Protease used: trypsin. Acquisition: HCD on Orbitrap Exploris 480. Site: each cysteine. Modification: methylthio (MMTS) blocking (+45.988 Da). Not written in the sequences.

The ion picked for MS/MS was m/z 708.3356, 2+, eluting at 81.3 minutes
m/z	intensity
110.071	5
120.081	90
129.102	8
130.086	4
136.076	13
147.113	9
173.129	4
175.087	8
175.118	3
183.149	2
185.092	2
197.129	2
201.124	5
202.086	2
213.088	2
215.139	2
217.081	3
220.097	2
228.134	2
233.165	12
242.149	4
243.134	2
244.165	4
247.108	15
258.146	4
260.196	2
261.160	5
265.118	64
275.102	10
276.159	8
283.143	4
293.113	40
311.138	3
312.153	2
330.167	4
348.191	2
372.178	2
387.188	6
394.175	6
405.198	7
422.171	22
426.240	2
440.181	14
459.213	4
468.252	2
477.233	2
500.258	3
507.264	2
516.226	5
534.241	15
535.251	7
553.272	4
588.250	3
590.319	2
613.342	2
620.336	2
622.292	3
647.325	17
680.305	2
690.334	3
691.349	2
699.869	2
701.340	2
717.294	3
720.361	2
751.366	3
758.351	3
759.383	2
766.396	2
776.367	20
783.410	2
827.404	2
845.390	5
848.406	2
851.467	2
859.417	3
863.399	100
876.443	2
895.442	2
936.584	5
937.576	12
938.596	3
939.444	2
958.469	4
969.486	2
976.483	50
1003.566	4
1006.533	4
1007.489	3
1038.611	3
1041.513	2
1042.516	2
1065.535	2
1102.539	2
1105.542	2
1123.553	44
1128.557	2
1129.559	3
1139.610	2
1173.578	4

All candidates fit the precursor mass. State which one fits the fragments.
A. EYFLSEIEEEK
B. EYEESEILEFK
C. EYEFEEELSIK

(A)
The number of matched b and y ions is 11 for A, 3 for B and 4 for C.

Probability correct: 99%
Annotated peaks: imm. F (120.081), y(1)-H2O (129.102), y(1)-NH3 (130.086), imm. Y (136.076), y(1) (147.113), internal-LS-CO (173.129), internal-LS (201.124), internal-EI-CO (215.139), internal-SE (217.081), internal-FL-CO (233.165), internal-EI (243.134), y(2)-H2O (258.146), internal-FL (261.160), a(2) (265.118), b(2)-H2O (275.102), y(2) (276.159), internal-YF-CO (283.143), b(2) (293.113), internal-YF (311.138), internal-LSE-H2O (312.153), internal-LSE (330.167), internal-FLS (348.191), internal-EIE (372.178), y(3)-H2O (387.188), y(3) (405.198), b(3)-H2O (422.171), b(3) (440.181), internal-FLSE (477.233), y(4)-H2O (516.226), y(4) (534.241), b(4)-H2O (535.251), b(5)-H2O (622.292), y(5) (647.325), y(6)-H2O (758.351), y(6) (776.367), y(7)-H2O (845.390), y(7) (863.399), y(8)-H2O (958.469), y(8) (976.483), y(9)-H2O (1105.542), y(9) (1123.553)